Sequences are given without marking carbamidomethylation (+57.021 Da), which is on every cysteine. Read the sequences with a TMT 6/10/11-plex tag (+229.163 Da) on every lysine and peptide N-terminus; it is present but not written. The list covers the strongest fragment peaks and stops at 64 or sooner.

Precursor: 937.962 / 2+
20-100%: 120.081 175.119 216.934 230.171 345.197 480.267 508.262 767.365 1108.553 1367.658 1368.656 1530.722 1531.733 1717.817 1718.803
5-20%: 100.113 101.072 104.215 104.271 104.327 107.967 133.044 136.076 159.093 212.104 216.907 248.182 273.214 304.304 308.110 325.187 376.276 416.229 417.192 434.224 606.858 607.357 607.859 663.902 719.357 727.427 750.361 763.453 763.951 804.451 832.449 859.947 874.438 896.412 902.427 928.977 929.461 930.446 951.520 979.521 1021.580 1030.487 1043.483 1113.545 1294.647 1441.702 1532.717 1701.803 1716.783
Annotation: 175.119 y_1 | 434.224 y_3 | 767.365 y_5 | 896.412 y_6 | 1043.483 y_7 | 1367.658 y_10 | 1530.722 y_11 | 345.197 b_1 | 508.262 b_2 | 719.357 b_4 | 832.449 b_5 | 979.521 b_6 | 1108.553 b_7 | 1441.702 b_9 | 417.192 y_3-NH3 | 480.267 a_2 | 804.451 a_5 | 951.520 a_6 | 212.104 int PN | 308.110 int FC | 325.187 int PNL | 120.081 F immonium | 133.044 C(cam) immonium | 136.076 Y immonium | 159.093 W immonium | 230.171 cleaved tag | 1368.656 y_10 iso1 | 1531.733 y_11 iso1
Candidate: DYPNLFEWFCVR, 0.99
Mods: only the fixed ones
Elemental formula: C86[13C]4H124N19[15N]O22S
Intensity explained: 61%
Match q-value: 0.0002
Protein's organism: Rattus norvegicus
Precursor neutral mass: 1873.909 Da

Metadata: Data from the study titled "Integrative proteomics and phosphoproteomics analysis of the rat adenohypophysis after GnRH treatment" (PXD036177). Sample: Rattus norvegicus. The sample: material: adenohypophysis; multiplexed conditions: negative control and GnRH (gonadorelin) treated. The digesting enzyme was trypsin. Acquired on Q Exactive HF with HCD.